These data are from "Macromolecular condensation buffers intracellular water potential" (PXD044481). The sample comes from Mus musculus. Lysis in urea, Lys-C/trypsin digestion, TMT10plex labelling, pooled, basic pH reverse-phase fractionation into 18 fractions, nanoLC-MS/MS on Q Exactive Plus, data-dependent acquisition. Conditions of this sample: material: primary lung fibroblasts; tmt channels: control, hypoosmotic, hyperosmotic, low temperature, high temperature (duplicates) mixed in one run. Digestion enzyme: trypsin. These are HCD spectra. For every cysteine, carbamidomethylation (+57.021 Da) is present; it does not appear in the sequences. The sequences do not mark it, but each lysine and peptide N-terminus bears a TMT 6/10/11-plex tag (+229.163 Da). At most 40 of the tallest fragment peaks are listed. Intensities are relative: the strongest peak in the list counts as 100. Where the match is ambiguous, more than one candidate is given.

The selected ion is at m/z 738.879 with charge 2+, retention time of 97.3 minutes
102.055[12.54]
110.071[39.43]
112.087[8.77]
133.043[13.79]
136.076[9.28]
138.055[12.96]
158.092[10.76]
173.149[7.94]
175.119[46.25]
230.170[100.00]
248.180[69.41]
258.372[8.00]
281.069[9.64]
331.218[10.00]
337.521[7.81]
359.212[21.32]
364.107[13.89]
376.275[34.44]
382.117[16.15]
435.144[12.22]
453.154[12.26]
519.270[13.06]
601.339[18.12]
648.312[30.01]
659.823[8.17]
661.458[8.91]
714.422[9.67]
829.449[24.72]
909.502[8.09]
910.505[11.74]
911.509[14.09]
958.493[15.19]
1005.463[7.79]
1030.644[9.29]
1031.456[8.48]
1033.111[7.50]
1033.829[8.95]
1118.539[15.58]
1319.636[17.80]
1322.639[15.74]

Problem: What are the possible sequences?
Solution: {"ELELDECALR": "secure"}

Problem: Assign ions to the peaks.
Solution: 102.055 [imm E], 112.087 [imm R-NH3], 133.043 [imm C(cam)], 158.092 [y1-NH3+], 175.119 [y1+], 230.170 [cleaved tag], 331.218 [a1+], 359.212 [b1+], 519.270 [y4+], 601.339 [b3+], 648.312 [y5+], 714.422 [b4+], 829.449 [b5+], 958.493 [b6+], 1005.463 [y8+]

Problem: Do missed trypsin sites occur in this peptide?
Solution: Missed sites: 0.

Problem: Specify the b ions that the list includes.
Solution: b1, b3, b4, b5 and b6.

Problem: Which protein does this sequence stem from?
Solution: Serine-protein kinase ATM (Atm, Q62388), residues 2454 to 2463.

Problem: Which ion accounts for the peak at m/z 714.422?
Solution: m/z 714.422 is identified as b4+, representing the first 4 residues (ELEL), charge 1+.